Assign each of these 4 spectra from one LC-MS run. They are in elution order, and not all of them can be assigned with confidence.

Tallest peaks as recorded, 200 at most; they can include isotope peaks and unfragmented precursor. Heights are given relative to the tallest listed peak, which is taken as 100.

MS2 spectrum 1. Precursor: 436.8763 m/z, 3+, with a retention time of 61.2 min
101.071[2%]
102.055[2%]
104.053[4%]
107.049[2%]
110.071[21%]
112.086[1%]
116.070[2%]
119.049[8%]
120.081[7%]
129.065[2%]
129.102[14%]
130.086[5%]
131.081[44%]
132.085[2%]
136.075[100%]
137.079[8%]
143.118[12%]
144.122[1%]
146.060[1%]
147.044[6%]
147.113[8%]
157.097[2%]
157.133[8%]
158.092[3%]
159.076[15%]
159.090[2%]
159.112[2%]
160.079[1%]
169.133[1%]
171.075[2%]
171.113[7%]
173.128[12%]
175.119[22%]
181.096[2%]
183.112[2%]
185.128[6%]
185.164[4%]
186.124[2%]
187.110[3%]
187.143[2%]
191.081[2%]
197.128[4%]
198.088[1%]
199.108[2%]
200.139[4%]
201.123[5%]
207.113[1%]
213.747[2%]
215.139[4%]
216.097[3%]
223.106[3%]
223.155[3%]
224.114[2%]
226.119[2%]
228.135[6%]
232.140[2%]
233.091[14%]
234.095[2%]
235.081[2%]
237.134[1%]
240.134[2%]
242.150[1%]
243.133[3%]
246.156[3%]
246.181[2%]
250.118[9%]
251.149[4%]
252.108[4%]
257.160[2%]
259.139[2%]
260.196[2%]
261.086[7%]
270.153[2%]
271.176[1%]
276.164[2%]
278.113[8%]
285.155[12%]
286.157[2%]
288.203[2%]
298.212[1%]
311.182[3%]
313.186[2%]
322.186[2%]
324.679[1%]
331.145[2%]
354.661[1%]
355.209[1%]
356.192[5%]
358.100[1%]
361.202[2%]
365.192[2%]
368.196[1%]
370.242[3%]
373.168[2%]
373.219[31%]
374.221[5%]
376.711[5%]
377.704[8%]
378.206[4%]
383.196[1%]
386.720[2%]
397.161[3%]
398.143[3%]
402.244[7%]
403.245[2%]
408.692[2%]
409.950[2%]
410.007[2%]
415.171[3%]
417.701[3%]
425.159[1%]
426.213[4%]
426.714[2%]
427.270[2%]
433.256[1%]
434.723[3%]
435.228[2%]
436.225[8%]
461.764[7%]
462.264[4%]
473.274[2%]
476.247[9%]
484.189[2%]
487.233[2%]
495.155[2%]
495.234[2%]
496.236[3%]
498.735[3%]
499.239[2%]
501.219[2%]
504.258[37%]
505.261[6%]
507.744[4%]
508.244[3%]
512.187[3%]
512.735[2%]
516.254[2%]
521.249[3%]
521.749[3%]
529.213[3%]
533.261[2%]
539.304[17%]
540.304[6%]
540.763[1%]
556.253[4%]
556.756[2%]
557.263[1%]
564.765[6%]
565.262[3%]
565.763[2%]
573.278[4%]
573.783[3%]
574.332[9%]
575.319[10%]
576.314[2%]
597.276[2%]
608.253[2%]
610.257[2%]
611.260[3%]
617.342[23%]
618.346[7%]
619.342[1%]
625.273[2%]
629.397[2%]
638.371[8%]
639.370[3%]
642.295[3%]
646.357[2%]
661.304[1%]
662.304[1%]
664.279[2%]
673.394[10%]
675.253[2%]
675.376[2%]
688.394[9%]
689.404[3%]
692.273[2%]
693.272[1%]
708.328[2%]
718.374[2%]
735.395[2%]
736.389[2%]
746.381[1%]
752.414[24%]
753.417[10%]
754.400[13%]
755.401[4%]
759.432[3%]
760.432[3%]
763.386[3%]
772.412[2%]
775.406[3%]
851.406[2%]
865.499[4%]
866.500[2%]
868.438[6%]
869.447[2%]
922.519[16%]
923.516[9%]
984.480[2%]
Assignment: unidentified

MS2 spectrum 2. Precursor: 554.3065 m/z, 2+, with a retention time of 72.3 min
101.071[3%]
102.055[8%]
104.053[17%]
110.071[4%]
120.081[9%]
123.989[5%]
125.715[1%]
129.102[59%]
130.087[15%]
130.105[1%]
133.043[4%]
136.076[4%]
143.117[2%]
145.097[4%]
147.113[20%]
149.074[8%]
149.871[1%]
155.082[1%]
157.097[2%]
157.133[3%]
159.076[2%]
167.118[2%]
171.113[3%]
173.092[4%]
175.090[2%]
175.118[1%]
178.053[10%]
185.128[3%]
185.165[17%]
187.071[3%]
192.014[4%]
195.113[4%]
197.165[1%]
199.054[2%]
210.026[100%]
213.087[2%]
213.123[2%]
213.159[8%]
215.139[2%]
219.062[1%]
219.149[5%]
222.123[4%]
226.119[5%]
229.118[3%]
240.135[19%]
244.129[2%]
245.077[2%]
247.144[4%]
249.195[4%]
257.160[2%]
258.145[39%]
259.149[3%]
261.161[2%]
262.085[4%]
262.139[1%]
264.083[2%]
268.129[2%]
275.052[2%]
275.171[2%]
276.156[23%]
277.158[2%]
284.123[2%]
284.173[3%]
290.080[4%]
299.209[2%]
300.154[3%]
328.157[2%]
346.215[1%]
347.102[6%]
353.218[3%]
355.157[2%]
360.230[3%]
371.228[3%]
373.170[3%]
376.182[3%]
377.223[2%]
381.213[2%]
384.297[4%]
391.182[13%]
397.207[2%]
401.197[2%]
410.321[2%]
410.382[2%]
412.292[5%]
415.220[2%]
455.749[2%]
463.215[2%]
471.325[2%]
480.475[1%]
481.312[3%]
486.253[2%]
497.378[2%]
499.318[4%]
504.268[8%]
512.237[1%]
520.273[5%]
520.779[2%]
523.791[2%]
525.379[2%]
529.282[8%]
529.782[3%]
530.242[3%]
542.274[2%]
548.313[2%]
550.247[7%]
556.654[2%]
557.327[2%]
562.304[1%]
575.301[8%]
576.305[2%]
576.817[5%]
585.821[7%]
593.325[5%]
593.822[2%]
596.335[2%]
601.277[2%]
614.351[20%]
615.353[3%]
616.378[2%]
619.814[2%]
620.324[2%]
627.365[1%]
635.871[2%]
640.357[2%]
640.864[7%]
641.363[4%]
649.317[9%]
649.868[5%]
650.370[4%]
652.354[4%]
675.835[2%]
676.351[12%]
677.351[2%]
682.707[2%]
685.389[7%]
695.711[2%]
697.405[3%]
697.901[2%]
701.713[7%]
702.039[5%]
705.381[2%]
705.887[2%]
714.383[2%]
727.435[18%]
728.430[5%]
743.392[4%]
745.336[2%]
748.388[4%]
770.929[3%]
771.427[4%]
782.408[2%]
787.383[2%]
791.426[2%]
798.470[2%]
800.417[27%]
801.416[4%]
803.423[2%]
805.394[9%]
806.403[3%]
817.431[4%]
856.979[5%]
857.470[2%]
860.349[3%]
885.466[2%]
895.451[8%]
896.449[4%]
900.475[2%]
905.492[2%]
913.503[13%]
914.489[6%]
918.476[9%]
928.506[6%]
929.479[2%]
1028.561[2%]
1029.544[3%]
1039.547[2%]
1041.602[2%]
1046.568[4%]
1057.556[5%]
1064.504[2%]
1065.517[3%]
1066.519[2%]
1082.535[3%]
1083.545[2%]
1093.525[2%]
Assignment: VIFVVSSNDK
Confidence in the match: probable
Other possibilities: none
Chemical formula: C50H82N12O16
Bond coverage: 8 of 9
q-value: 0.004
Protein: DJ-1/PfpI domain-containing protein (DPMN_035396, A0A9D4M9L1)
Order not fixed by the main ion series: V1-I2
Identified fragments:
y1: 147.113
y2: 262.139
y3: 376.182
y4: 463.215
y5: 550.247
y6: 649.317
y7: 748.388
y8: 895.451
b2: 213.159
b3: 360.230
y1-H2O: 129.102
y1-NH3: 130.087
y2-H2O: 244.129
a2: 185.165
imm F: 120.081
y1-H2O+i: 130.105
y8+i: 896.449

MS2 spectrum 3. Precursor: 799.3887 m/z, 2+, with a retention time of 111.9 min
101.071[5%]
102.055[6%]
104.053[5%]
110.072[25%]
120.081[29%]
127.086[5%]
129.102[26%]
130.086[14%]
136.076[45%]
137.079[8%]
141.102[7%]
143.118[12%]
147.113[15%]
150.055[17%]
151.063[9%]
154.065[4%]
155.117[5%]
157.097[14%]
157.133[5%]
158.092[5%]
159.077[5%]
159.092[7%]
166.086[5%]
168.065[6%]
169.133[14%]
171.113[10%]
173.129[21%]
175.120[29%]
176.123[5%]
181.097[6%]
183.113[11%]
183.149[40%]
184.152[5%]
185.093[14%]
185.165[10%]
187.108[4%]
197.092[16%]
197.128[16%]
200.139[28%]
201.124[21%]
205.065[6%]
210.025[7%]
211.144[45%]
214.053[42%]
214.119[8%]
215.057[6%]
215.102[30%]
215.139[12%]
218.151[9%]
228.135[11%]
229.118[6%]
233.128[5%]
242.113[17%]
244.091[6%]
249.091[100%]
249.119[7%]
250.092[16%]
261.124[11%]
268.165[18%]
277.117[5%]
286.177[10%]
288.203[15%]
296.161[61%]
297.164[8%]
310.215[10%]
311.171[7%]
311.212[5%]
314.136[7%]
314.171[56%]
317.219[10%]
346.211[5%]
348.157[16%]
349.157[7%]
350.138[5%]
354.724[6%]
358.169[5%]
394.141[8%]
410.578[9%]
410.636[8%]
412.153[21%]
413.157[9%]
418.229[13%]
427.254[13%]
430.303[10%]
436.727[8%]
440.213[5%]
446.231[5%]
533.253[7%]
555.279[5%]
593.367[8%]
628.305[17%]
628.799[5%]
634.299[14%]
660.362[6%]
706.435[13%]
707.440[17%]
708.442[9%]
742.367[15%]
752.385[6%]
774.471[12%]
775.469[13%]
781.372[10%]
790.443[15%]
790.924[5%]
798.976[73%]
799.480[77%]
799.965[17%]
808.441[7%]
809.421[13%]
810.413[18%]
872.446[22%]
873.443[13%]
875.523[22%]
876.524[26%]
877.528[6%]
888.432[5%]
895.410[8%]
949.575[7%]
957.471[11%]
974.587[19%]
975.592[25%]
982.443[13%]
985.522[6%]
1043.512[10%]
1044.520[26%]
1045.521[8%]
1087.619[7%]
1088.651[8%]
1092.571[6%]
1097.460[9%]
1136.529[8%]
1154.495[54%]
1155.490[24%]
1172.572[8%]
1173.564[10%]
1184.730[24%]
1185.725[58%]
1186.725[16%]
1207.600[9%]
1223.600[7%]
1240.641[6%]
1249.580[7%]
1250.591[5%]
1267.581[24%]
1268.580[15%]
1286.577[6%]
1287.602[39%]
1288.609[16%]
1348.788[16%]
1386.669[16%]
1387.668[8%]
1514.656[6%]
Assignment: no peptide assigned
Seems to contain ions of: TM(ox)YPIVTGTSVLGLK [z=2] - y1 147.113, b2 249.091, y3 317.219, b3 412.153, y4 430.303, y8 774.471, y9 875.523, y10 974.587, y12 1184.730

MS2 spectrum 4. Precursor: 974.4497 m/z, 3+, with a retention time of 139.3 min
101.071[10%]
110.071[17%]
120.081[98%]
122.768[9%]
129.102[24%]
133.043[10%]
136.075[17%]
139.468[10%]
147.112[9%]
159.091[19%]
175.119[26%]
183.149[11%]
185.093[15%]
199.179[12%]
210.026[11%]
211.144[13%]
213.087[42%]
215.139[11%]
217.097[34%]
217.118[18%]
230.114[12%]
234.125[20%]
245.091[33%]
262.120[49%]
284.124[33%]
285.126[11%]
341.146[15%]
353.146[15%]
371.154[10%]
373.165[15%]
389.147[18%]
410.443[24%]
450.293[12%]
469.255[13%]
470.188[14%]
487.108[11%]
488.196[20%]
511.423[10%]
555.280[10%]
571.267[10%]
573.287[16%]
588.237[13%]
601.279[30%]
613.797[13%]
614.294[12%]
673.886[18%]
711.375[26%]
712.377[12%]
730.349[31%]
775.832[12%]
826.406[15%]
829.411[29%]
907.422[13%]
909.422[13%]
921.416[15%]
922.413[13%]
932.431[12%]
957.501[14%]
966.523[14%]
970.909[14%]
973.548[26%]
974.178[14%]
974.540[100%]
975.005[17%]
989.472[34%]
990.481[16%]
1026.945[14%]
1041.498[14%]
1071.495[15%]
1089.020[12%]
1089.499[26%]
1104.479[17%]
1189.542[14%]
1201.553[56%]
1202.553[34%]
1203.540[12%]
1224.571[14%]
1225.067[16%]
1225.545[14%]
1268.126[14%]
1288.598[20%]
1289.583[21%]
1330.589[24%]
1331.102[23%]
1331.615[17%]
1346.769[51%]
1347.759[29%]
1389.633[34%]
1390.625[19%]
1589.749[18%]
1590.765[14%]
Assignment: unknown

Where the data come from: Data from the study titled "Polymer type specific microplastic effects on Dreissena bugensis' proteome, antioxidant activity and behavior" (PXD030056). The origin of the sample is Dreissena rostriformis bugensis. Conditions of this sample: material: digestive gland. The proteins had been digested by trypsin. Instrument used: Q Exactive HF-X.